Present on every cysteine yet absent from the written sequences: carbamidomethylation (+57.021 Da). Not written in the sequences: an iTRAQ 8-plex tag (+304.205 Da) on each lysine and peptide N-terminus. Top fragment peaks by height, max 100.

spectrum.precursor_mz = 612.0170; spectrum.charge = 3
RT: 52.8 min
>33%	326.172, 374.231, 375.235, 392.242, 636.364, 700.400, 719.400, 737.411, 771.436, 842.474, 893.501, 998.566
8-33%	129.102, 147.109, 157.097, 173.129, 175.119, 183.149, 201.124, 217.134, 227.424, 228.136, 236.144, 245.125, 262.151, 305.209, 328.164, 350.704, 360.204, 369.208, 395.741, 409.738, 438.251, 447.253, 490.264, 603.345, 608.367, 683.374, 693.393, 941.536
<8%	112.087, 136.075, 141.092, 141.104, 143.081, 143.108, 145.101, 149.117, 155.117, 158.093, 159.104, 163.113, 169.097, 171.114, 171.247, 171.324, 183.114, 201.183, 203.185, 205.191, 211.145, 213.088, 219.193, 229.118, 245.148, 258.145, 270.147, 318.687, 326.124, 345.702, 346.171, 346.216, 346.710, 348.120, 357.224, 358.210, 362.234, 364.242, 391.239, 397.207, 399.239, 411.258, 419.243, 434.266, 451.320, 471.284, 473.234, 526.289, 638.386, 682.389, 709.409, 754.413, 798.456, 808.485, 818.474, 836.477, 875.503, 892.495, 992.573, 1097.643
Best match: SPFTVGVAAPLDLSR
Certainty: 99%
Not ruled out: none
Formula: C76[13C]7H136N21[15N]O24; Calculated mass: 1833.0303 Da; Matched intensity: 73%; Backbone bonds with an ion: 13 of 14; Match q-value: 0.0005; Source protein: Filamin B (FLNB, A0A452ETD8); Residues: 932-946; Measured neutral mass: 1833.029 Da; Order not shown by the fragments: P2-F3
Peak labels:
112.087: immonium R-NH3
129.102: int VG-CO
141.104: int AP-CO
143.081: int AA
157.097: int VG
158.093: y1-NH3
169.097: int AP
171.114: int VA
173.129: int TV-CO
175.119: y1
183.114: int TV-H2O
183.149: int PL-CO
201.124: int TV
211.145: int PL
228.136: int GVA
229.118: int LD
245.125: y2-NH3
258.145: int TVG
262.151: y2
326.172: int PLD
350.704: y6 2+
357.224: y3-H2O
358.210: y3-NH3
375.235: y3
392.242: b1
397.207: int APLD
471.284: b2-H2O
473.234: y4-NH3
490.264: y4
526.289: int PLDLS
603.345: y5
608.367: a3
636.364: b3
682.389: y6-H2O
683.374: y6-NH3
700.400: y6
719.400: b4-H2O
737.411: b4
754.413: y7-NH3
771.436: y7
808.485: a5
818.474: b5-H2O
836.477: b5
842.474: y8
875.503: b6-H2O
893.501: b6
941.536: y9
992.573: b7
998.566: y10
1097.643: y11

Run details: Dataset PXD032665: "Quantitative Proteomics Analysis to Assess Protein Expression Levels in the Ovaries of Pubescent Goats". Sample origin: Capra hircus. Experimental condition: strain: Anhui white goat; material: ovary; itraq mix: prepubertal and pubertal ovaries. Proteins were proteolysed with trypsin. Instrument of acquisition: Q Exactive HF.